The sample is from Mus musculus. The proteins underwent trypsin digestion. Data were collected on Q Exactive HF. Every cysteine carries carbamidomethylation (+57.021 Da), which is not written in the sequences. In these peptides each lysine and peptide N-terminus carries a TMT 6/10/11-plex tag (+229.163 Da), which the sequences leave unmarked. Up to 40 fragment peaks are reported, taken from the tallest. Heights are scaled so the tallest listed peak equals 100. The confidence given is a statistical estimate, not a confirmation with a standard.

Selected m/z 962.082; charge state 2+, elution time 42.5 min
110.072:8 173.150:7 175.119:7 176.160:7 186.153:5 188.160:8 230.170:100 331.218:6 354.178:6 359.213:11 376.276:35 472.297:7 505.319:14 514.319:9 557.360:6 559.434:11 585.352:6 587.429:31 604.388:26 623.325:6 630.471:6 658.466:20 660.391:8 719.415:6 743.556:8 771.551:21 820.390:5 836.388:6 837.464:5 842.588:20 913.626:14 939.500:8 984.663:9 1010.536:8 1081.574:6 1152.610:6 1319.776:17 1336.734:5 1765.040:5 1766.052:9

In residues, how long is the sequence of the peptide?
The peptide is 12 residues long.

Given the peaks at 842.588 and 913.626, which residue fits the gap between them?
It works out to 71.038, which fits alanine (A) (residue mass 71.037).

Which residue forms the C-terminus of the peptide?
Lysine (K)

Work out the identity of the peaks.
230.170 [tag ion], 376.276 [y1], 587.429 [b1], 604.388 [y3], 771.551 [b3], 658.466 [b2], 842.588 [b4], 1319.776 [b9], 505.319 [y2], 913.626 [b5], 559.434 [a1], 984.663 [b6], 939.500 [y6], 1010.536 [y7], 660.391 [b9^2], 743.556 [a3], 630.471 [a2], 1081.574 [y8], 719.415 [y4], 1152.610 [y9], 1336.734 [y11]

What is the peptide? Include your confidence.
KALAAAGYDVEK
Estimated confidence: 99%

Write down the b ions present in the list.
b1, b2, b3, b4, b5, b6 and b9.

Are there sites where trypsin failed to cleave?
1, on the C-terminal side of K1.

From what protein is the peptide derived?
Histone H1.2 (H1-2, P15864), residues 64 to 75 (not unique: other genes encoding it, 4).

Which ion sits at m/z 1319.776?
At m/z 1319.776 the ion is b9, which denotes the first 9 residues (KALAAAGYD), charge 1+.